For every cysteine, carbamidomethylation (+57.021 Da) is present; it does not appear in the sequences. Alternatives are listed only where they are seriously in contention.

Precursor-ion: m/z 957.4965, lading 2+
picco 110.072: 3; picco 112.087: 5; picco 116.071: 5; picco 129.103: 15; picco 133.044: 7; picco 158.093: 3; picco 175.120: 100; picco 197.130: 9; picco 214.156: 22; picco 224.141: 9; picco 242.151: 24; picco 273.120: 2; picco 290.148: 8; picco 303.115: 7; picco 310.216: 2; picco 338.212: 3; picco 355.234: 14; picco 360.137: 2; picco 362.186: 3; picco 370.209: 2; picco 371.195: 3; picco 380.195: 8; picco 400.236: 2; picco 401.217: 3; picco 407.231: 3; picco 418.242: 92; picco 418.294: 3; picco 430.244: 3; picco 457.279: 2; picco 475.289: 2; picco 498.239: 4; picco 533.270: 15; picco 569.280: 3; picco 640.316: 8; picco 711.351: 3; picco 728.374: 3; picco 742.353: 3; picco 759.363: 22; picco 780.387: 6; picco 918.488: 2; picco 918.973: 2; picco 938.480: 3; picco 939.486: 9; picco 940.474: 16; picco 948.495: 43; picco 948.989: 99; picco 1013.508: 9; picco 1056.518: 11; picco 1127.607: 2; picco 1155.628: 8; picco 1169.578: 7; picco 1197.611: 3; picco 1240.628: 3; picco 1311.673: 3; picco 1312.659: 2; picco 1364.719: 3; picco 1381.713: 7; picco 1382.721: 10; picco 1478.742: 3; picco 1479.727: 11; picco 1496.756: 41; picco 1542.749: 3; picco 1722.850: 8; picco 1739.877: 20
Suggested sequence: QLICAAAIGTRPEDKDR
Confidence in the match: 99%
Modifications: only the fixed ones | Molecular formula: C79H136N26O27S | Matched intensity: 85% | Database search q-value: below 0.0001 | Observed mass: 1912.978 Da | Order not fixed by the main ion series: Q1-L2, C4-A7, I8-R11, P12-E13
Ions assigned: y1 175.120 | prec-NH3^2 948.989 | y3 418.242 | prec-H2O^2 948.495 | b14 1496.756 | b2 242.151 | a2 214.156 | y6 759.363 | b16 1739.877 | y4 533.270 | b3 355.234 | y9-NH3 1056.518 | b14-NH3 1479.727 | y13-NH3 1382.721 | b2-H2O 224.141 | y2 290.148 | b6-NH3 640.316 | b16-NH3 1722.850 | b11 1155.628 | b13 1381.713 | immonium C(cam) 133.044 | y10-NH3 1169.578 | internal CAA 303.115 | y14^2 780.387 | immonium R-NH3 112.087 | b4-NH3 498.239 | b7 728.374 | y14-NH3 1542.749 | y12-NH3 1311.673 | y11-NH3 1240.628 | b3-NH3 338.212 | y1-NH3 158.093 | b5-NH3 569.280 | b13-NH3 1364.719 | b14-H2O 1478.742 | y3-NH3 401.217 | b7-NH3 711.351 | y3-H2O 400.236 | y2-NH3 273.120

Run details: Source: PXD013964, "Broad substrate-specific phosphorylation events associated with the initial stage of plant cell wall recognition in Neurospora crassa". Sample from Neurospora crassa. The sample: strain: FGSC 2489; genotype: wild type; medium: Vogel's salts, pre-grown on 2% sucrose; treatment: cellobiose; dose: 0.5%; time: 2 minute. The protease here was trypsin. MS/MS acquired on Q Exactive.